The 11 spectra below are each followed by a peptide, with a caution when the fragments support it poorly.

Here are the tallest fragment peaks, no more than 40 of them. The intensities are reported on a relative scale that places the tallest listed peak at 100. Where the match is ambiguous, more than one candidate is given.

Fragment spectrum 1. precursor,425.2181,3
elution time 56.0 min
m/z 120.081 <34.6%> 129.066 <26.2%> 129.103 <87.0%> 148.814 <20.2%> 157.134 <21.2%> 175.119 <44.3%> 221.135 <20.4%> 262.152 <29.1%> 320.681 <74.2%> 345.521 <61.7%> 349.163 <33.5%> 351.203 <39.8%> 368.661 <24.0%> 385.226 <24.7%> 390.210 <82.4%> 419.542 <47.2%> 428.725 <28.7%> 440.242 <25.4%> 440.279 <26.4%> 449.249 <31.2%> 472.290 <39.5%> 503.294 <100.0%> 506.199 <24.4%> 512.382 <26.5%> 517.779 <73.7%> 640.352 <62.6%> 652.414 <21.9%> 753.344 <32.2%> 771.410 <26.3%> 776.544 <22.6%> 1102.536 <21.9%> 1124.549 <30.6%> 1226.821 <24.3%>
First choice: [-17.0265]-QQHEKHLQSR, 99%
Molecular formula: C53H84N20O17
Protein's organism: Homo sapiens
Residues the ladder does not order: Q1-Q2
Peak labels: y1 175.12; y2 262.15; y3 390.21; y4 503.29; y5 640.35; y5(2+) 320.68; y7(2+) 449.25; y8(2+) 517.78; y8(3+) 345.52; b4 506.20; y7-18(2+) 440.24; b6-18 753.34; a3 349.16; prec-17(3+) 419.54

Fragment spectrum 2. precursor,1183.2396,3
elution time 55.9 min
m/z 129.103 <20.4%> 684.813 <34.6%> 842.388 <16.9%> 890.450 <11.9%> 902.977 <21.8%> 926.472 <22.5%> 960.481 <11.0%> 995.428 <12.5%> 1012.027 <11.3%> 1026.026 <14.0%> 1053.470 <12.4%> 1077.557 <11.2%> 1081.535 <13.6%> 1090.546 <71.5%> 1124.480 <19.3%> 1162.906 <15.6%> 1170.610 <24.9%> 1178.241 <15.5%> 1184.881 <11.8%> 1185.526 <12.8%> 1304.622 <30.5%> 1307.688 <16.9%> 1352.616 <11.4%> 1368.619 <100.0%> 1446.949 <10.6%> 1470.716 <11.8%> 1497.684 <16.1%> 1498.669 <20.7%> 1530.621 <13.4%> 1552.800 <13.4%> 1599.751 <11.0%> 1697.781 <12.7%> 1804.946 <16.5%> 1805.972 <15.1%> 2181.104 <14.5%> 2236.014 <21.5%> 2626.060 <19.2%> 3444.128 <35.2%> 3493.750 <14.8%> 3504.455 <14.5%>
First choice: GTKGPGITGTKGDPTGAGPEASLEPGADSVSM[+15.9949]QAFSR, 60%
Peak labels: y7 842.39; y13 1368.62; y13(2+) 684.81; y14 1497.68; y16 1697.78; b13 1170.61; b20(2+) 890.45; b23(2+) 1026.03; b24(2+) 1090.55; b32(2+) 1470.72; y13-64 1304.62; y21-17(2+) 1053.47; b22-18(2+) 960.48; b24-18(2+) 1081.54

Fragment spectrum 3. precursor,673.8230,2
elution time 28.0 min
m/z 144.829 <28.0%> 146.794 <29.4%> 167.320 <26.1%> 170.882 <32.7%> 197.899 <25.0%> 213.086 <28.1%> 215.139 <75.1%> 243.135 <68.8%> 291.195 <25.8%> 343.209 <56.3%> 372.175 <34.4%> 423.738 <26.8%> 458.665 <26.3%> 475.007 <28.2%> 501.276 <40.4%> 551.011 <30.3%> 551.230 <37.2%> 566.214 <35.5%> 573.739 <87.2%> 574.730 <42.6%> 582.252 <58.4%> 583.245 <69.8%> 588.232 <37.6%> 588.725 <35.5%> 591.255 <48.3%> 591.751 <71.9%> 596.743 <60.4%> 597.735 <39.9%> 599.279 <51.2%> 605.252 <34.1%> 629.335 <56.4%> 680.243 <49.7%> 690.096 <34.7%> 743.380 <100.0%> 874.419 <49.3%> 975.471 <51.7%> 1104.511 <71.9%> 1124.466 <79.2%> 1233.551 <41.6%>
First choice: IEETMNQASPAR, 99%
Molecular formula: C54H91N17O21S
Protein's organism: Homo sapiens
Residues the ladder does not order: A8-S9, P10-R12
Peak labels: y3 343.21; y5 501.28; y6 629.34; y7 743.38; y8 874.42; y9 975.47; y10 1104.51; y11 1233.55; b2 243.14; b3 372.18; a2 215.14

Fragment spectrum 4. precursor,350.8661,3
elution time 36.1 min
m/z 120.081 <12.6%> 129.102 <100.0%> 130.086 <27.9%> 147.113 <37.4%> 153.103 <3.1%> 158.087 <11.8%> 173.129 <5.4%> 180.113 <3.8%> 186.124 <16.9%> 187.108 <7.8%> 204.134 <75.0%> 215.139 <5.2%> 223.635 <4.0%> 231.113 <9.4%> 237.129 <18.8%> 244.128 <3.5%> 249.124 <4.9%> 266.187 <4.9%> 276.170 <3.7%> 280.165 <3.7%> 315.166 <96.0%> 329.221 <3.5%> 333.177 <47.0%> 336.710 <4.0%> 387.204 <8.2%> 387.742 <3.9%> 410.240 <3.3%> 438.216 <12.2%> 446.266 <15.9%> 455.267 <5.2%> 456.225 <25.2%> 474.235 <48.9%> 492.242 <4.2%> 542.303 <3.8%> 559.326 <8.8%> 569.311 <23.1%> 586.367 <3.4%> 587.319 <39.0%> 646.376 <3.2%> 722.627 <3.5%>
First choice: EFKSLIEGK, 99%
Molecular formula: C48H79N11O15
Protein's organism: Homo sapiens
Residues the ladder does not order: E1-F2
Peak labels: y1 147.11; y2 204.13; y3 333.18; y4 446.27; y4(2+) 223.64; y6 646.38; y7(2+) 387.74; b4 492.24; y1-18 129.10; y1-17 130.09; y2-18 186.12; y2-17 187.11; y3-18 315.17; y3-18(2+) 158.09; b3-18 387.20; b4-18 474.24; b5-18 587.32; a2 249.12; internal FK 276.17; internal KSL 329.22; immonium F 120.08

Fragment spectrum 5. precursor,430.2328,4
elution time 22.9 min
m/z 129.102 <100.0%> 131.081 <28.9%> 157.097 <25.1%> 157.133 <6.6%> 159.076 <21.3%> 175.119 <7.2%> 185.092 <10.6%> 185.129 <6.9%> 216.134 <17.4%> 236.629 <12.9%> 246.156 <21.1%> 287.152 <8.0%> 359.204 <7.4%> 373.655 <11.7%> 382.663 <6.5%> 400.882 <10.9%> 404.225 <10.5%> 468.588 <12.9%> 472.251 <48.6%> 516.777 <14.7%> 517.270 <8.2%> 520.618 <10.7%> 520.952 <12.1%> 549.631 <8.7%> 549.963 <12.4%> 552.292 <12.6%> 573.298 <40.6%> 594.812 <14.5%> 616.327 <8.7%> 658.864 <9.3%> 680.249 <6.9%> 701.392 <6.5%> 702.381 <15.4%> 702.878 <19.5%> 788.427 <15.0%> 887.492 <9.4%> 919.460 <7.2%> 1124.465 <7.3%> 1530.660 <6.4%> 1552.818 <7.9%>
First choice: ASGVSKATEVSKTPEAR, 99%
Molecular formula: C71H124N22O27
Protein's organism: Homo sapiens
Residues the ladder does not order: G3-V4, A7-T8, P14-E15
Peak labels: y1 175.12; y2 246.16; y4 472.25; y4(2+) 236.63; y5 573.30; y5(2+) 287.15; y6 701.39; y7 788.43; y8 887.49; y11(2+) 594.81; y12(2+) 658.86; y13(3+) 468.59; y15(3+) 520.62; y16(3+) 549.63; b2 159.08; b8 702.38; a2 131.08; internal GV-28 129.10; internal GV 157.10; internal SK 216.13; y15(3+) M+1 520.95; y16(3+) M+1 549.96

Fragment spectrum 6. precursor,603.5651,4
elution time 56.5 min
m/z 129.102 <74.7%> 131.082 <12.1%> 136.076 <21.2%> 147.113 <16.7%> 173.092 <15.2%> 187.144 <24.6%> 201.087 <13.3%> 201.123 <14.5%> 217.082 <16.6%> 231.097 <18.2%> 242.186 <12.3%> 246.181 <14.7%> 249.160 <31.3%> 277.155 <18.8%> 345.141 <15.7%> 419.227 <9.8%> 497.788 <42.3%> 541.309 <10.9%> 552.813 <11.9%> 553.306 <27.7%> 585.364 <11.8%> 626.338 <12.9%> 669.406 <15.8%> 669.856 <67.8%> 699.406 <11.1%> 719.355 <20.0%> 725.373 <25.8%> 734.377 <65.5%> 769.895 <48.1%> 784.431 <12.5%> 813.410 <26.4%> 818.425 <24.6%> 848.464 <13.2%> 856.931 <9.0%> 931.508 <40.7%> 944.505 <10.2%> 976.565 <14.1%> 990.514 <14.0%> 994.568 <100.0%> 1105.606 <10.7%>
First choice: IKTELNSSAESEQPLDKTGHVK, 99%
Molecular formula: C102H171N29O38
Protein's organism: Homo sapiens
Residues the ladder does not order: I1-K2, T3-L5, E12-Q13, P14-L15, T18-H20
Peak labels: y1 147.11; y2 246.18; y5 541.31; y6 669.41; y7 784.43; y9 994.57; y9(2+) 497.79; y11(2+) 626.34; y12(2+) 669.86; y13(2+) 734.38; y14(2+) 769.90; y15(2+) 813.41; y16(2+) 856.93; b2 242.19; b5 585.36; b6 699.41; b9 944.51; y1-18 129.10; y9-18 976.57; y10-17 1105.61; y10-18(2+) 552.81; y10-17(2+) 553.31; y13-18(2+) 725.37; internal AE-28 173.09; internal AE 201.09; internal ES 217.08; internal TE 231.10; internal SEQ 345.14

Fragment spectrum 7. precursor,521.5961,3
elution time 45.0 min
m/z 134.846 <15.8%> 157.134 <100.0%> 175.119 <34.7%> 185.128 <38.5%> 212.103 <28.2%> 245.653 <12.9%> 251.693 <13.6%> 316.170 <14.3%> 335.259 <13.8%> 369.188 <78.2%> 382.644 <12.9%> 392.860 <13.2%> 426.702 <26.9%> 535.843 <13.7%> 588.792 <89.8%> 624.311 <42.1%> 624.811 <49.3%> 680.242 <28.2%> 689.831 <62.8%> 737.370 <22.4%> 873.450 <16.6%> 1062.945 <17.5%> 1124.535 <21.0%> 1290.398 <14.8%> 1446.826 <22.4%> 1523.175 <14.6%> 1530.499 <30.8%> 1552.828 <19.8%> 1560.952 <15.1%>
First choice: ALMAPNLDSFGRDR, 90%
Molecular formula: C66H107N21O21S
Protein's organism: Homo sapiens
Residues the ladder does not order: A1-L2, P5-L7, S9-D13
Peak labels: y1 175.12; y6 737.37; y6(2+) 369.19; y7(2+) 426.70; y10(2+) 588.79; y11(2+) 624.31; y12(2+) 689.83; b2 185.13; b3 316.17; a2 157.13; internal PN 212.10; y11(2+) M+1 624.81

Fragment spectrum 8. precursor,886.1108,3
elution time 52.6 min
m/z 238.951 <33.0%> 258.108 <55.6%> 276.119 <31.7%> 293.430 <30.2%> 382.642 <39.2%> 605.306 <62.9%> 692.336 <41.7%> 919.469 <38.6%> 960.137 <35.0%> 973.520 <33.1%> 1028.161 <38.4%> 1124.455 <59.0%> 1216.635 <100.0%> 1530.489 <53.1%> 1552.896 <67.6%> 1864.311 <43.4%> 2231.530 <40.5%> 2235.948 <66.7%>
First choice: SSTLPSADPQLQSQPSLNLSPVM[+15.9949]SR, 60%
Peak labels: y5 605.31; y6 692.34; y8 919.47; y11 1216.64; b3 276.12; b3-18 258.11

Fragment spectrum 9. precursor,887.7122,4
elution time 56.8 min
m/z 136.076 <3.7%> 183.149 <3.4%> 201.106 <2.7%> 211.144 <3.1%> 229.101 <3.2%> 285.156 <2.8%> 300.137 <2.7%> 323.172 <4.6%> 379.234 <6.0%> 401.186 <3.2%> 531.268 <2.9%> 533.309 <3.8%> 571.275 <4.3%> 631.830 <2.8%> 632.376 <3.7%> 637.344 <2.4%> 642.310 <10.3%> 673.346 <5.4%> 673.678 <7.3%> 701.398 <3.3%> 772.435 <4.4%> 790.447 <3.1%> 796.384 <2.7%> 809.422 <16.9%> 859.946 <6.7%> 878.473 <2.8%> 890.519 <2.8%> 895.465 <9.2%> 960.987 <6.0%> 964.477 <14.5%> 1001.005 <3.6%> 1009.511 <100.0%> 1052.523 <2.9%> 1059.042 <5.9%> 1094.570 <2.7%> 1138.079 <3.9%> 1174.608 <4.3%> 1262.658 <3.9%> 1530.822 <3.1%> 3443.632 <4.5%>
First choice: LAQEEAPGPAPLVSAVPMATPAPAARAPAEEEVGPR, 90%
Molecular formula: C155H251N43O50S
Protein's organism: Homo sapiens
Residues the ladder does not order: L1-E5, P7-G8, P9-A10, P11-L12, P21-R36
Peak labels: y16(2+) 809.42; y17(2+) 859.95; y18(2+) 895.47; y19(2+) 960.99; y20(2+) 1009.51; y20(3+) 673.35; y21(2+) 1059.04; y22(2+) 1094.57; y23(2+) 1138.08; b5 571.28; b6 642.31; b8 796.38; b10 964.48; b12 1174.61; b16 1530.82; y20-17(2+) 1001.01; internal PL-28 183.15; internal PM-28 201.11; internal PL 211.14; internal PM 229.10; internal PMA 300.14; internal APGP 323.17; internal PAPL 379.23; internal PMAT 401.19; internal PGPAPL 533.31; y20(3+) M+1 673.68

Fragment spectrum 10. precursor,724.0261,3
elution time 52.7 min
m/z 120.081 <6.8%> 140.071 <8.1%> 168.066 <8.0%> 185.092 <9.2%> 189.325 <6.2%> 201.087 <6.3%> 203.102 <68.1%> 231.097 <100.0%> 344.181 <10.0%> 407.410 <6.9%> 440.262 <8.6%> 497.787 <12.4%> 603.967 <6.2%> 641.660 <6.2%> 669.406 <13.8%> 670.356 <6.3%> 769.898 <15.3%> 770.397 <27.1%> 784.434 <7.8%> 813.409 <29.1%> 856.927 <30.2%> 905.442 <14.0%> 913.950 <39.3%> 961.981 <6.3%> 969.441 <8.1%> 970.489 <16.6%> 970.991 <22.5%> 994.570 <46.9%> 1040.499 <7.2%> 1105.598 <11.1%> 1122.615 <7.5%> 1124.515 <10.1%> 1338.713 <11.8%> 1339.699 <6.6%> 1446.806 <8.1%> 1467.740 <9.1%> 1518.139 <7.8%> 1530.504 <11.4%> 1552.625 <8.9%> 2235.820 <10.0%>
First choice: TELNSSAESEQPLDKTGHVK, 99%
Molecular formula: C90H148N26O36
Protein's organism: Homo sapiens
Residues the ladder does not order: T1-E2, S9-E10, P12-L13, K15-T16, G17-K20
Peak labels: y4 440.26; y6 669.41; y7 784.43; y9 994.57; y9(2+) 497.79; y10 1122.62; y12 1338.71; y13 1467.74; y14(2+) 769.90; y15(2+) 813.41; y16(2+) 856.93; y17(2+) 913.95; y18(2+) 970.49; b2 231.10; b3 344.18; y10-17 1105.60; y17-17(2+) 905.44; y18-17(2+) 961.98; a2 203.10; internal AE 201.09; y14(2+) M+1 770.40; y18(2+) M+1 970.99

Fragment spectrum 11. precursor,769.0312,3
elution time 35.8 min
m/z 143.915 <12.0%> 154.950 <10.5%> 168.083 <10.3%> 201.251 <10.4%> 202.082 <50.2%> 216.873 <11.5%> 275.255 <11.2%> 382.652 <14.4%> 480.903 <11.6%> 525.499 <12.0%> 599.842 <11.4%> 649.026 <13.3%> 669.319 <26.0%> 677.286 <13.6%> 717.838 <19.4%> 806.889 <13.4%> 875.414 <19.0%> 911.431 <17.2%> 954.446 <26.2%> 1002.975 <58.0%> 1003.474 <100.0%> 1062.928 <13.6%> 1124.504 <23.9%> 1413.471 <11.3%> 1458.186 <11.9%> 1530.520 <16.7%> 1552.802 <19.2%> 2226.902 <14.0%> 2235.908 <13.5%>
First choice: SNVPSASEVPDNRASEASQGFR, 90%
Molecular formula: C94H149N31O37
Protein's organism: Homo sapiens
Residues the ladder does not order: S1-N2, S5-A6, S7-V9, D11-R22
Peak labels: y12(2+) 669.32; y13(2+) 717.84; y16(2+) 875.41; y18(2+) 954.45; y19(2+) 1002.98; b2 202.08; y19(2+) M+1 1003.47

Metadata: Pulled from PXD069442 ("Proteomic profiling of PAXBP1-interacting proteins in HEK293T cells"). The sample was taken from Homo sapiens. The study maps the protein interaction network of the spliceosome assembly factor PAXBP1 in HEK293T cells to understand how it mediates spliceosome assembly and alternative splicing. Experimental condition: strain: HEK293T; material: cells; extract: in-gel tryptic digest of gel slices. Proteolytic enzyme: trypsin. The measurements used Orbitrap Fusion as the mass spectrometer and HCD for fragmentation.